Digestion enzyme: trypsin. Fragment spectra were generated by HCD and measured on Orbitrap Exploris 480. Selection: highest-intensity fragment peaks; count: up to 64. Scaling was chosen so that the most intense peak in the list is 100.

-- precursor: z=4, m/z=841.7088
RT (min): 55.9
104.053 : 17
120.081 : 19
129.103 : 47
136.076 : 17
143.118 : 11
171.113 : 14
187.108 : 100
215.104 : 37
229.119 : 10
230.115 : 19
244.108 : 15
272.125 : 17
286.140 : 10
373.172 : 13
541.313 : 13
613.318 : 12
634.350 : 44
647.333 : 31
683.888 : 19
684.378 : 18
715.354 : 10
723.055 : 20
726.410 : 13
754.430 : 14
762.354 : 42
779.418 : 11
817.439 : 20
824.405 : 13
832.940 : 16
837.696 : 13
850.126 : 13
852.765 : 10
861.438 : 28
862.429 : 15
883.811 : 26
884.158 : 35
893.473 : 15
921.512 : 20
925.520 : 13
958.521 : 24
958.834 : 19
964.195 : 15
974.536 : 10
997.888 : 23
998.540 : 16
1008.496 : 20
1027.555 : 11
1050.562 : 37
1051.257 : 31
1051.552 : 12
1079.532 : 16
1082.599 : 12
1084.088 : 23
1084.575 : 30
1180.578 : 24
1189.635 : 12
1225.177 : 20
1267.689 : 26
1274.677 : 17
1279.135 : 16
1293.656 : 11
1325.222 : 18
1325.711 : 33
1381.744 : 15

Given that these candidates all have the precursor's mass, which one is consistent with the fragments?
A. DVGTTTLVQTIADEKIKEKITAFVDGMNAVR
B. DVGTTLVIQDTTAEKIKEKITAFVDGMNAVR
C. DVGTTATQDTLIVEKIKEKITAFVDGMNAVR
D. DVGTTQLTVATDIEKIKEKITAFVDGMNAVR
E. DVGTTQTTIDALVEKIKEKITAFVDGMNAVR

Answer: D
Totals of matched b and y ions: 14 for A, 14 for B, 14 for C, 22 for D and 16 for E.

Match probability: 0.99
Interpreted peaks:
104.053,immonium M
120.081,immonium F
143.118,internal VA-CO
171.113,internal VA
187.108,a2
215.104,b2
229.119,internal DI
230.115,internal TQ
272.125,b3
373.172,b4
647.333,y6
715.354,b7
762.354,y7
850.126,y23+++
861.438,y8
883.811,y24+++
921.512,y25+++
964.195,y26+++
997.888,y27+++
1008.496,y9
1027.555,b19-NH3++
1050.562,y29+++
1079.532,y10
1084.088,b20-NH3++
1180.578,y11
1189.635,y21++
1225.177,y22++
1274.677,y23++
1293.656,y12
1325.222,y24++
1381.744,y25++